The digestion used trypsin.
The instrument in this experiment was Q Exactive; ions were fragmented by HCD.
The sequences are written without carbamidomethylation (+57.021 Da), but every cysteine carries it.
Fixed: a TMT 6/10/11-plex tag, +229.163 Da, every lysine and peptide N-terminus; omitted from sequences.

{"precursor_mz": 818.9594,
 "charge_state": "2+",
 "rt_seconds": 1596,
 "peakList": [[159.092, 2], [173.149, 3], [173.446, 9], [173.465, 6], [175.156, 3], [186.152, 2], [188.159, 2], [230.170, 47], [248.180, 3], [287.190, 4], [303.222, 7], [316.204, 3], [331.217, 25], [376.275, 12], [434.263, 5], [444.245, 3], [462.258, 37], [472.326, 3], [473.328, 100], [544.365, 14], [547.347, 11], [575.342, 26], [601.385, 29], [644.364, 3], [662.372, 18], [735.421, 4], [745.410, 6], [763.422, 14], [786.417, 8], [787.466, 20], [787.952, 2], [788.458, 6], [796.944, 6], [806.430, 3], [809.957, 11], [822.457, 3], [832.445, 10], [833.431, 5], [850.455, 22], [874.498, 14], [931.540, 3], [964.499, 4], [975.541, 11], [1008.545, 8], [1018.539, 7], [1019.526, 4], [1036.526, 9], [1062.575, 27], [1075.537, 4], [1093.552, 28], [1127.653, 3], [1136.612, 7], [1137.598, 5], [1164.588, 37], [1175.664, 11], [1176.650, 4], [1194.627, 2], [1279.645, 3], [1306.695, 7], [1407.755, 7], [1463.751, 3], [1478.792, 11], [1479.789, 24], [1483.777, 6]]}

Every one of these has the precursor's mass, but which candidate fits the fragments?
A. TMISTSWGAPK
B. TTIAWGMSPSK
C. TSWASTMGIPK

Choice A, TMISTSWGAPK.

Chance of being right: 0.99
Ions assigned: [(159.092, "immonium W"), (230.170, "intact tag"), (303.222, "a1"), (331.217, "b1"), (376.275, "y1"), (434.263, "a2"), (444.245, "b2-H2O"), (462.258, "b2"), (473.328, "y2"), (544.365, "y3"), (547.347, "a3"), (575.342, "b3"), (601.385, "y4"), (644.364, "b4-H2O"), (662.372, "b4"), (735.421, "a5"), (745.410, "b5-H2O"), (763.422, "b5"), (787.466, "y5"), (809.957, "precursor-H2O^2+"), (822.457, "a6"), (832.445, "b6-H2O"), (850.455, "b6"), (874.498, "y6"), (975.541, "y7"), (1036.526, "b7"), (1062.575, "y8"), (1075.537, "b8-H2O"), (1093.552, "b8"), (1164.588, "b9"), (1175.664, "y9"), (1306.695, "y10")]